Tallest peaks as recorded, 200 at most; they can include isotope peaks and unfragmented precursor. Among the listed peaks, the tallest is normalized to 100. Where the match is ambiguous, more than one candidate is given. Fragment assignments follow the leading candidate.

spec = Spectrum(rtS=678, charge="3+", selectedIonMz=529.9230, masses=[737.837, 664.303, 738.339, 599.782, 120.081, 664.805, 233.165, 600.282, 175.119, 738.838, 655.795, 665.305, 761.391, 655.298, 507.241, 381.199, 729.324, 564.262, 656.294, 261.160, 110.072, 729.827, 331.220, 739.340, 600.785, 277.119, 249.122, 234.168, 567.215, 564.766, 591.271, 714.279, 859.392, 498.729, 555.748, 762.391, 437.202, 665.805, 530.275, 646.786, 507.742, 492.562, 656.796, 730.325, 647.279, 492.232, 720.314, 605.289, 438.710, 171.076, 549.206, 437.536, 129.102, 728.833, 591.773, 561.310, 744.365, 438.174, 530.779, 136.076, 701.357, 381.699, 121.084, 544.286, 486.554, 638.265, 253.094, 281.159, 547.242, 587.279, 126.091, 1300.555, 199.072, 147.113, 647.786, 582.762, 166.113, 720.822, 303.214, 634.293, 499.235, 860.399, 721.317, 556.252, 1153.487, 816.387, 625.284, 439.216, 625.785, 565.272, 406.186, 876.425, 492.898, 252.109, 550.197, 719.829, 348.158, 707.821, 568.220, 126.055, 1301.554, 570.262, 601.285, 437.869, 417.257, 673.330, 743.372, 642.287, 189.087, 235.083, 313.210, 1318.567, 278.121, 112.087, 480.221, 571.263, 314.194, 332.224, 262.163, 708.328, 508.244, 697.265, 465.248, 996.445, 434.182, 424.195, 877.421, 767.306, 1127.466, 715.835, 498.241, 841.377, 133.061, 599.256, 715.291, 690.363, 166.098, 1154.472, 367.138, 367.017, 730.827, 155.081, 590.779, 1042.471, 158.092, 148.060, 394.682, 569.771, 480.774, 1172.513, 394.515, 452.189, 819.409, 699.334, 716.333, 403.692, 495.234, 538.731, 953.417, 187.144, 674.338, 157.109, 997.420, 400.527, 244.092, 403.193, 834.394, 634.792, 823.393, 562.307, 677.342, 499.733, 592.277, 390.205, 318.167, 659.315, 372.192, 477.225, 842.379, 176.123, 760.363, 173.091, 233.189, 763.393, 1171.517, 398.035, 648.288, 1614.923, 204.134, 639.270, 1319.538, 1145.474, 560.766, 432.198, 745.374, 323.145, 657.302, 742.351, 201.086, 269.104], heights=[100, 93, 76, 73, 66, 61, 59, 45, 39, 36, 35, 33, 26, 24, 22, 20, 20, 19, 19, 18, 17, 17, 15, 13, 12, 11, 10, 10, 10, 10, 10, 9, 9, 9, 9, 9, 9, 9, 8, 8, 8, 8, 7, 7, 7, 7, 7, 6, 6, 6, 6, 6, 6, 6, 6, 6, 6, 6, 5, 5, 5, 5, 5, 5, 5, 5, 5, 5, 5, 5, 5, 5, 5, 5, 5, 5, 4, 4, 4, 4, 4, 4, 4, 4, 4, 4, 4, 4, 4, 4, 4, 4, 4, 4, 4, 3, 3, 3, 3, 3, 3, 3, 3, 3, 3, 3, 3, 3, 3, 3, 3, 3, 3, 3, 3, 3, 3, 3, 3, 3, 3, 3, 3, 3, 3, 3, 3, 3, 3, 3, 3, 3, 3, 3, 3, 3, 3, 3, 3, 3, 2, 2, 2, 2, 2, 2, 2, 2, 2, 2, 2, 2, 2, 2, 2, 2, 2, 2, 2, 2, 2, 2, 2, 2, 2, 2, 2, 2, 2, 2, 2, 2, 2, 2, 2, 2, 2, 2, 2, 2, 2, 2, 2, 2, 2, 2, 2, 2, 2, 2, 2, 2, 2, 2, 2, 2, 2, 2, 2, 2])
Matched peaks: y1 (175.119), y2 (331.220), y2++ (166.113), y4 (561.310), y4++ (281.159), y6 (761.391), y6++ (381.199), y7 (876.425), y7++ (438.710), y8++ (507.241), y9++ (564.262), y10++ (599.782), y11++ (664.303), y12++ (737.837), b2 (261.160), b3 (390.205), y1-H2O (157.109), y1-NH3 (158.092), y2-H2O (313.210), y2-NH3 (314.194), y4-NH3 (544.286), y5-NH3 (673.330), y6-NH3 (744.365), y7-NH3 (859.392), y8-NH3 (996.445), y8-H2O++ (498.241), y8-NH3++ (498.729), y10-H2O++ (590.779), y10-NH3++ (591.271), y11-H2O++ (655.298), y11-NH3++ (655.795), y12-H2O++ (728.833), y12-NH3++ (729.324), b3-H2O (372.192), b6-NH3++ (348.158), b10-H2O++ (555.748), a2 (233.165), int(EA-CO) (173.091), int(EA) (201.086), int(FE-CO) (249.122), int(NH) (252.109), int(HD) (253.094), int(FE) (277.119), int(ANH) (323.145), int(NHD) (367.138), int(ANHD) (438.174), int(EANH) (452.189), imm. H (110.072), imm. R-NH3 (112.087), imm. F (120.081), imm. F isotope (121.084), y1 isotope (176.123), a2 isotope (234.168), b2 isotope (262.163), int(FE) isotope (278.121), y2 isotope (332.224), y6++ isotope (381.699), y7++ isotope (439.216), y8-NH3++ isotope (499.235), y8-NH3++ 2nd isotope (499.733), y8++ isotope (507.742), y8++ 2nd isotope (508.244), b10-H2O++ isotope (556.252), y9++ isotope (564.766), y9++ 2nd isotope (565.272), y10-NH3++ isotope (591.773), y10-NH3++ 2nd isotope (592.277), y10++ isotope (600.282), y10++ 2nd isotope (600.785), y10++ 3rd isotope (601.285), y11-NH3++ isotope (656.294), y11-NH3++ 2nd isotope (656.796), y11-NH3++ 3rd isotope (657.302), y11++ isotope (664.805), y11++ 2nd isotope (665.305), y11++ 3rd isotope (665.805), y5-NH3 isotope (674.338), y12-NH3++ isotope (729.827), y12-NH3++ 2nd isotope (730.325), y12-NH3++ 3rd isotope (730.827), y12++ isotope (738.339), y12++ 2nd isotope (738.838), y12++ 3rd isotope (739.340), y6-NH3 isotope (745.374), y6 isotope (762.391), y6 2nd isotope (763.393), y7-NH3 isotope (860.399), y7 isotope (877.421)
Top candidate: IFEANHDAETERR
Conf.: 0.99
Runners-up: -
Calculated mass: 1586.7437 Da; Precursor mass error: +2.2 ppm; Bond coverage: 10 of 12; Protein's organism: Drosophila melanogaster

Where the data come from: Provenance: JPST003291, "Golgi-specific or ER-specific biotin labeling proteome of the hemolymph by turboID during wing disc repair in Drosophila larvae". Sample source (organism): Drosophila melanogaster. Recorded for this sample: material: larval hemolymph; genotype: fat body Mgat2-V5-TurboID (Golgi-targeted); treatment: wing disc ablation. Proteolytic enzyme: trypsin. Mass spectrometer: Q Exactive. Fragmentation method: HCD.